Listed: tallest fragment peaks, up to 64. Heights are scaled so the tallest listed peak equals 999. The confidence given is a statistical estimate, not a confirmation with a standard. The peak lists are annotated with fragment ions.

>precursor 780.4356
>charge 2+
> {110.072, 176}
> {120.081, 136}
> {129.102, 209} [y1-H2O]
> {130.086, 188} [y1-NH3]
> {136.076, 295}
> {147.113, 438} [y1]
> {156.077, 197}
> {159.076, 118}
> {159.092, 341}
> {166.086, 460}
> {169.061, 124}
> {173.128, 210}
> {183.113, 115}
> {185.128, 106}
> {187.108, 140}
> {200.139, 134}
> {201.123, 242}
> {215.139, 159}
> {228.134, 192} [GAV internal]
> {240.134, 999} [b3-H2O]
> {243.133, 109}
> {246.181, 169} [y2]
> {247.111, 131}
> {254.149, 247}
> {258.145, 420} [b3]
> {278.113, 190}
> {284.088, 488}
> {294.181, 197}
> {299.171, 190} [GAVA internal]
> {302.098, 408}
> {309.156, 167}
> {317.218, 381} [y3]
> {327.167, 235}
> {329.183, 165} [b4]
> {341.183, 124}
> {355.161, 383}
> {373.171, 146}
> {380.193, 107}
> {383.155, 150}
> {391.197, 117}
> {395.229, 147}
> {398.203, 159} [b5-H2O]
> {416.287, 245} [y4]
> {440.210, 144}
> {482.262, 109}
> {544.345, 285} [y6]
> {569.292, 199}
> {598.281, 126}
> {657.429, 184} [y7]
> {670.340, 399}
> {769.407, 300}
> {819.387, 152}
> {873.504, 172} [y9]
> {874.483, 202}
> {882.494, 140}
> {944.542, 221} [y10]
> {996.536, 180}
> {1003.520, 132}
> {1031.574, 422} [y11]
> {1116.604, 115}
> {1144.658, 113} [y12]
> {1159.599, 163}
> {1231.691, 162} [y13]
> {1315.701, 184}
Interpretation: GSLASLSASELGAVAVK, 99%
Elemental formula: C67H118N18O24
Theoretical neutral mass: 1558.8566 Da
Taxon: Spodoptera frugiperda
Residues whose order the peaks leave open: G1-L3, S9-E10, G12-A13

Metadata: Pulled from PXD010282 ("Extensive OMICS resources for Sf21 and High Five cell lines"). Species listed for the study: Spodoptera frugiperda and Trichoplusia ni. Sample details: strain: Sf21; material: cells; extract: tryptic peptides, high pH reversed-phase prefractionated; method: MaxQuant Andromeda peak list, HCD FTMS. Protease used: trypsin. Fragment peaks have been charge-reduced to 1+ wherever their charge could be determined.